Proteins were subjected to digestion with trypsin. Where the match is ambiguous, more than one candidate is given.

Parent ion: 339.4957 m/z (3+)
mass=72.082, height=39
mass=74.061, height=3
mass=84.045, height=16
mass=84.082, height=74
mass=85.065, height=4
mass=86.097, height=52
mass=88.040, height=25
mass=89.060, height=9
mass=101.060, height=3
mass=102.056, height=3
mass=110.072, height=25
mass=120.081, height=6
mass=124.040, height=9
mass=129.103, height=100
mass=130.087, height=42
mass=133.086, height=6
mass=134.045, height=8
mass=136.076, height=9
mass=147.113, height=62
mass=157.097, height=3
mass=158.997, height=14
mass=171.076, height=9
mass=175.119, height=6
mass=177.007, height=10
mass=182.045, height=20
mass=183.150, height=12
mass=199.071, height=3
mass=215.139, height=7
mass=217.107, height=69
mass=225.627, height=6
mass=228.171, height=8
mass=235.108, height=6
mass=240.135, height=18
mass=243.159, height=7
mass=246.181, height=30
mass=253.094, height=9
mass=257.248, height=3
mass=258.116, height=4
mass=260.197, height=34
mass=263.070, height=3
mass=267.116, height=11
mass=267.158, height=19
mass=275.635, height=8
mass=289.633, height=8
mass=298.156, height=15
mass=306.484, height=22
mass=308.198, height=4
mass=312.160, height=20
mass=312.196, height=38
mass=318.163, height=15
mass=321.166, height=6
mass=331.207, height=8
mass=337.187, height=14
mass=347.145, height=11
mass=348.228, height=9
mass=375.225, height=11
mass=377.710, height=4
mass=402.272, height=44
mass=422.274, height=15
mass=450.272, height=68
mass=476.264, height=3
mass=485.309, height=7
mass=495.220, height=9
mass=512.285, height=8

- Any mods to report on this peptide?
  Yes, list oxidation on M2.

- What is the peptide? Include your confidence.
  DM(+15.99)LEHDLK
Confidence: high, 99%

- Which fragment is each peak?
  129.103 is y1-H2O+ | 84.082 is imm K-NH3 | 147.113 is y1+ | 86.097 is imm L/I | 130.087 is y1-NH3+ | 260.197 is y2+ | 110.072 is imm H | 88.040 is a1+ | 312.160 is y5-H2O++ | 84.045 is imm E-H2O | 318.163 is parent-CH4SO+++ | 375.225 is y3+ | 495.220 is int LEHD | 512.285 is y4+ | 321.166 is y5++ | 377.710 is y6++ | 102.056 is imm E | 74.061 is y1++ | 199.071 is b2-CH4SO+ | 263.070 is b2+

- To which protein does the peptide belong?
  GDP-mannose 4,6-dehydratase (gmd, A0A7K1NZT1, Helicobacter pylori), residues 354 to 361.

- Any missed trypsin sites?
  Missed sites: 0.

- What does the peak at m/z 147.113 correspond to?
  Assignment for m/z 147.113: y1+, i.e. the last residue (K), charge 1+.